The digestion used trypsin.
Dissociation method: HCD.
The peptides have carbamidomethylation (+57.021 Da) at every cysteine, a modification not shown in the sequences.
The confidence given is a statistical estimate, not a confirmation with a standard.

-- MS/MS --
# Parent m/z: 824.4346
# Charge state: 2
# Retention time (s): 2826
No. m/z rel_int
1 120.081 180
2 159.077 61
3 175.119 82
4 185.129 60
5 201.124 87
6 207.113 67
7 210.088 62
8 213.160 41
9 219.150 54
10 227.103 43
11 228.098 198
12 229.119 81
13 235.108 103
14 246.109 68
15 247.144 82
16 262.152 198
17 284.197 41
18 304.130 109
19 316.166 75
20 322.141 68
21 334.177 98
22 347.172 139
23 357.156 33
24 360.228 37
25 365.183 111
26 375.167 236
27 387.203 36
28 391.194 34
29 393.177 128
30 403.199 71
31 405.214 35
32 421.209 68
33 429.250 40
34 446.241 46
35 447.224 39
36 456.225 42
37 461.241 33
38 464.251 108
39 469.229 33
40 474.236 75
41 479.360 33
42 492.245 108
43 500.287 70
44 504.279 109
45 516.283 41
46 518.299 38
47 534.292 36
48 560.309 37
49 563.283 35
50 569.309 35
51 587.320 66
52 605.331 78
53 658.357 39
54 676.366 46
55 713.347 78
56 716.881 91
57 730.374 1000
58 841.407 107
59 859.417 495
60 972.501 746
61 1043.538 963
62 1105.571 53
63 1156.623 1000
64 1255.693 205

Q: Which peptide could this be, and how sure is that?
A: ASSFVLALEPELESR
Confidence: 99%

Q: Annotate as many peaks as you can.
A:
120.081	imm F
159.077	b2
175.119	y1
185.129	int(LA)
207.113	int(SF-CO)
213.160	int(VL)
219.150	int(FV-CO)
227.103	int(EP)
228.098	b3-H2O
235.108	int(SF)
246.109	b3
247.144	int(FV)
262.152	y2
284.197	int(VLA)
304.130	int(SSF-H2O)
316.166	int(SFV-H2O)
322.141	int(SSF)
334.177	int(SFV)
360.228	int(FVL)
365.183	a4
375.167	b4-H2O
391.194	y3
393.177	b4
421.209	y7-H2O 2+
464.251	a5
469.229	int(LEPE)
474.236	b5-H2O
492.245	b5
504.279	y4
587.320	b6-H2O
605.331	b6
658.357	b7-H2O
676.366	b7
713.347	y6-NH3
730.374	y6
841.407	y7-H2O
859.417	y7
972.501	y8
1043.538	y9
1156.623	y10
1255.693	y11

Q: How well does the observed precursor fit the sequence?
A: We calculate m/z 824.4331, so the error is +1.9 ppm.